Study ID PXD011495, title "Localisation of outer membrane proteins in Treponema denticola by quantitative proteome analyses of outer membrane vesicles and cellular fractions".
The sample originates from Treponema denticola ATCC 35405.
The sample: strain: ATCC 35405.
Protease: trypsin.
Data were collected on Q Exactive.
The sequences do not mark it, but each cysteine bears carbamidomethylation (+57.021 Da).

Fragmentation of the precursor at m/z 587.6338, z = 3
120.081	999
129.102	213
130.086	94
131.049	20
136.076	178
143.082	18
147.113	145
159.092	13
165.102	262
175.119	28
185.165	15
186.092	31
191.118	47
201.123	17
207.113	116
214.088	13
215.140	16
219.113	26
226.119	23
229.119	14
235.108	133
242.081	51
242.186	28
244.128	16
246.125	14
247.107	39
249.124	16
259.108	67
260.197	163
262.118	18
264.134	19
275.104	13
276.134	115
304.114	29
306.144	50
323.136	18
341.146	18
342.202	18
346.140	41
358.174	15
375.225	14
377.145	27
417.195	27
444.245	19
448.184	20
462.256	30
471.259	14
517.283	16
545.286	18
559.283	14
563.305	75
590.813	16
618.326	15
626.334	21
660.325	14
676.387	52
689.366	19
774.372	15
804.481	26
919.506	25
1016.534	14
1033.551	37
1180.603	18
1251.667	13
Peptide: FQYAAFNDKITSDLK - 99%
Chemical formula: C81H121N19O25; Theoretical neutral mass: 1759.8781 Da; Explained intensity: 80%; Bond coverage: 12 of 14; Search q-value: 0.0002; Neutral mass: 1759.880 Da; Stretches of unproven order: F1-Q2, Y3-A4
Fragment matches:
120.081	imm F
129.102	y1-H2O
130.086	y1-NH3
136.076	imm Y
143.082	int. AA
147.113	y1
191.118	int. AF-CO
201.123	int. DL-CO
207.113	int. YA-CO
215.140	int. IT
219.113	int. AF
229.119	int. DL
235.108	int. YA
242.186	y2-H2O
244.128	int. DK
259.108	b2-NH3
260.197	y2
262.118	int. FN
276.134	b2
304.114	int. TSD
306.144	int. YAA
358.174	int. NDK
375.225	y3
377.145	int. FND
417.195	int. ITSD
444.245	y4-H2O
448.184	int. AFND
462.256	y4
471.259	int. NDKI
517.283	y9++
545.286	y5-H2O
563.305	y5
590.813	y10++
626.334	y11++
676.387	y6
804.481	y7
919.506	y8
1016.534	y9-NH3
1033.551	y9
1180.603	y10
1251.667	y11